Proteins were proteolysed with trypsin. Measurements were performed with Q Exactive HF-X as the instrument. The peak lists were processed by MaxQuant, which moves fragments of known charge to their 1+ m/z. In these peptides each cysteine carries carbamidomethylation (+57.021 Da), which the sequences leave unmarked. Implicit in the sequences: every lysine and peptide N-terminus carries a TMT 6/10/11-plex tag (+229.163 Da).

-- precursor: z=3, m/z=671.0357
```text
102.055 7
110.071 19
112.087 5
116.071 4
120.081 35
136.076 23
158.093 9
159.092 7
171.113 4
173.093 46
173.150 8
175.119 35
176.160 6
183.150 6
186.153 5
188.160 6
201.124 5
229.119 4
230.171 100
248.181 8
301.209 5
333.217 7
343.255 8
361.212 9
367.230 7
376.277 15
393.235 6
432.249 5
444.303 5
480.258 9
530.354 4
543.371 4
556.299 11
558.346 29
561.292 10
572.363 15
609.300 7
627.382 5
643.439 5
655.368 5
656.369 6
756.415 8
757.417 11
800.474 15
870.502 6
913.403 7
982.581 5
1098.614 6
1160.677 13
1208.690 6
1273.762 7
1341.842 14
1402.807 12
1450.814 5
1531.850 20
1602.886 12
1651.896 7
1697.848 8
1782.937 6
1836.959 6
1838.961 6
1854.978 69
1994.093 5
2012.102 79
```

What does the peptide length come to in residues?
It contains 13 residues.

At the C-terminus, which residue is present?
Residue: arginine (R).

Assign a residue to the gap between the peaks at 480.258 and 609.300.
The gap amounts to 129.042; the matching residue is glutamate (E) at residue mass 129.043.

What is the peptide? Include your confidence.
MAELEKLEEAFSR (very high, 99%)

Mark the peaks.
102.055	immonium E
112.087	immonium R-17
120.081	immonium F
158.093	y(1)-17
175.119	y(1)
230.171	tag ion
333.217	a(1)
361.212	b(1)
432.249	b(2)
480.258	y(4)
561.292	b(3)
609.300	y(5)
656.369	b(4)-18
757.417	b(9)-18^2+
1160.677	b(6)
1208.690	y(8)
1273.762	b(7)
1402.807	b(8)
1450.814	y(10)
1531.850	b(9)
1602.886	b(10)